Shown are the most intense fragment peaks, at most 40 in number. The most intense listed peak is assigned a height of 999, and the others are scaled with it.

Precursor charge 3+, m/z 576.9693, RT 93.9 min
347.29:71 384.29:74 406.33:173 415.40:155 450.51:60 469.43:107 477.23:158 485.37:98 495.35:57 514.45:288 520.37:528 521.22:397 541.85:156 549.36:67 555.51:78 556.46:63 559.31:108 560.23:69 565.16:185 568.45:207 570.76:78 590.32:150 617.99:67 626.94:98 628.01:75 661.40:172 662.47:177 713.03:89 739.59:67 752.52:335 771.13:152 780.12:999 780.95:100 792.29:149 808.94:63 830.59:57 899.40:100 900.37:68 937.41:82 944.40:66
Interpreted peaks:
y4 406.33
y5 477.23
y6 590.32
y7 661.40
y16^2 780.12
b5 495.35
b8 752.52
b10 937.41
b10^2 469.43
b13^2 626.94
b14^2 662.47
b15^2 713.03
y8 or b17^2 792.29
Match: AVPNIGEANAMALATASK, high, 90%
Precursor mass error: -0.9 ppm | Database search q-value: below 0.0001 | Order not shown by the fragments: A1-V2, P3-I5, G6-A8, N9-A10, A16-K18

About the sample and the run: Sample organism: Magallana gigas. Recorded for this sample: material: gill mitochondria; extract: phosphoprotein-enriched mitochondrial proteins. enzyme=trypsin. For these spectra the fragmentation method was CID. Expect fragment mass errors of up to 0.5 m/z.